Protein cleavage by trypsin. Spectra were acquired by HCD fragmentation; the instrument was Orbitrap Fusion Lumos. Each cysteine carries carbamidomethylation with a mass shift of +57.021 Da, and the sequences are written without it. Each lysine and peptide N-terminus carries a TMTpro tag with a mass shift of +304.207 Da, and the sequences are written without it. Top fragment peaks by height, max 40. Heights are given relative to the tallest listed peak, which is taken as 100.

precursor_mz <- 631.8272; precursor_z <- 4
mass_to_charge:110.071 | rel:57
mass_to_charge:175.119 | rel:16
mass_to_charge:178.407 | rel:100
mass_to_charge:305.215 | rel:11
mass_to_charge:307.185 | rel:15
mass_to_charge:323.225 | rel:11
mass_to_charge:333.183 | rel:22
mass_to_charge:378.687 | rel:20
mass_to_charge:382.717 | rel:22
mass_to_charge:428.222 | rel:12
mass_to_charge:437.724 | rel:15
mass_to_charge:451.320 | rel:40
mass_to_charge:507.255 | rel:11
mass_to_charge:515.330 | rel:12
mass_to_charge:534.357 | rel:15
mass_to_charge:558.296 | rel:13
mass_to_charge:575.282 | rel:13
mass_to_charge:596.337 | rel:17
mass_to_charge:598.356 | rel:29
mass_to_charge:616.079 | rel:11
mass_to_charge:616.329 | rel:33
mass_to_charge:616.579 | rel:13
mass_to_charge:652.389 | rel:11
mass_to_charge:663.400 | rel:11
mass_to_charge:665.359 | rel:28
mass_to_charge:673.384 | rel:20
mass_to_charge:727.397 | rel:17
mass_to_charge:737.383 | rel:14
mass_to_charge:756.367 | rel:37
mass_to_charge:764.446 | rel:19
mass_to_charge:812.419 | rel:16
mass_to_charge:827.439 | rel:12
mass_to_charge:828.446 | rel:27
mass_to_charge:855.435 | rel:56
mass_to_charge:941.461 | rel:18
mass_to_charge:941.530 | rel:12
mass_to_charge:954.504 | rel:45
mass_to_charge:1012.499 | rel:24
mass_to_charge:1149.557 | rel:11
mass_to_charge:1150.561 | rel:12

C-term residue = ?
Arginine (R).

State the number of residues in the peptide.
Number of residues: 18.

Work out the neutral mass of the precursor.
2523.280 Da, i.e. (m/z − 1.00728) × 4.

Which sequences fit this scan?
M[+15.9949]VADHLQFLHAECHNIIR
Confidence in the match: 0.99
Other contenders: none

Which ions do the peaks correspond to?
y1: 175.119
y4: 515.330
y5: 652.389
y6: 812.419
y7: 941.461
y8: 1012.499
y9: 1149.557
y9++: 575.282
b4: 737.383
b5++: 437.724
b7++: 558.296
b4-CH4SO: 673.384
H immonium: 110.071
tag ion: 305.215
y9 iso1: 1150.561
Another precursor seems to contribute: YQCVVLTEM[+15.9949]K/3 at m/z 632.35, with y1 451.320, b2 596.337, y2 598.356, y3 727.397, b3 756.367, y4 828.446, b4 855.435, y5 941.530, b5 954.504